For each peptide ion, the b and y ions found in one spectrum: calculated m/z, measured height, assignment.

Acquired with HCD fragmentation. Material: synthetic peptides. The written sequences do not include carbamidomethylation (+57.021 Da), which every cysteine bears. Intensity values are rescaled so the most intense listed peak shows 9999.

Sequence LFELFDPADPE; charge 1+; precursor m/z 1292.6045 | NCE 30
Masse 148.060 Int. 200 y1
Masse 245.113 Int. 7201 y2
Masse 261.160 Int. 5297 b2
Masse 360.140 Int. 2500 y3
Masse 390.202 Int. 9999 b3
Masse 503.286 Int. 2300 b4
Masse 528.230 Int. 5200 y5
Masse 643.257 Int. 600 y6
Masse 650.355 Int. 600 b5
Masse 765.382 Int. 1000 b6
Masse 1048.499 Int. 300 b9

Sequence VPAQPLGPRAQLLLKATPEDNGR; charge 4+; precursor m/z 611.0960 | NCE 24
Masse 197.128 Int. 1428 b2
Masse 344.156 Int. 2856 y6^2
Masse 396.224 Int. 1428 b4
Masse 585.693 Int. 2856 b17^3
Masse 607.330 Int. 1428 y11^2
Masse 682.720 Int. 9999 y19^3
Masse 687.306 Int. 4284 y6
Masse 725.406 Int. 1428 y20^3
Masse 749.085 Int. 7143 y21^3
Masse 781.436 Int. 4284 y22^3

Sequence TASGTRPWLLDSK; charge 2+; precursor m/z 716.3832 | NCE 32
Masse 147.113 Int. 2500 y1
Masse 173.092 Int. 2700 b2
Masse 234.145 Int. 9999 y2
Masse 260.124 Int. 200 b3
Masse 349.172 Int. 3000 y3
Masse 462.256 Int. 1700 y4
Masse 485.759 Int. 400 b9^2
Masse 542.301 Int. 100 b10^2
Masse 574.294 Int. 1700 b6
Masse 575.340 Int. 500 y5
Masse 586.825 Int. 200 y10^2
Masse 599.814 Int. 200 b11^2
Masse 630.341 Int. 1400 y11^2
Masse 665.859 Int. 900 y12^2
Masse 671.347 Int. 100 b7
Masse 761.419 Int. 100 y6
Masse 857.426 Int. 1300 b8
Masse 858.472 Int. 1200 y7
Masse 970.510 Int. 2600 b9
Masse 1014.573 Int. 200 y8
Masse 1083.595 Int. 2500 b10
Masse 1115.621 Int. 200 y9
Masse 1172.642 Int. 500 y10
Masse 1198.621 Int. 9301 b11
Masse 1259.674 Int. 1899 y11
Masse 1285.654 Int. 1200 b12

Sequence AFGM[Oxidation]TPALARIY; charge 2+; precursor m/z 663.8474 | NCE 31
Masse 219.113 Int. 1200 b2
Masse 276.134 Int. 1899 b3
Masse 402.242 Int. 1000 y7^2
Masse 423.170 Int. 1000 b4
Masse 452.766 Int. 300 y8^2
Masse 522.303 Int. 1300 y4
Masse 524.217 Int. 600 b5
Masse 526.284 Int. 200 y9^2
Masse 628.329 Int. 300 y11^2
Masse 635.388 Int. 900 y5
Masse 706.425 Int. 800 y6
Masse 803.477 Int. 9999 y7
Masse 904.525 Int. 3300 y8
Masse 1051.560 Int. 600 y9
Masse 1108.582 Int. 1800 y10

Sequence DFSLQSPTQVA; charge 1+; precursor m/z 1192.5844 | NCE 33
Masse 189.123 Int. 200 y2
Masse 263.103 Int. 3000 b2
Masse 317.182 Int. 2099 y3
Masse 350.135 Int. 6699 b3
Masse 418.230 Int. 800 y4
Masse 463.219 Int. 1300 b4
Masse 515.282 Int. 9999 y5
Masse 591.277 Int. 1100 b5
Masse 602.314 Int. 2800 y6
Masse 678.309 Int. 2600 b6
Masse 730.373 Int. 300 y7
Masse 775.362 Int. 300 b7
Masse 876.410 Int. 200 b8
Masse 1004.468 Int. 200 b9
Masse 1103.537 Int. 200 b10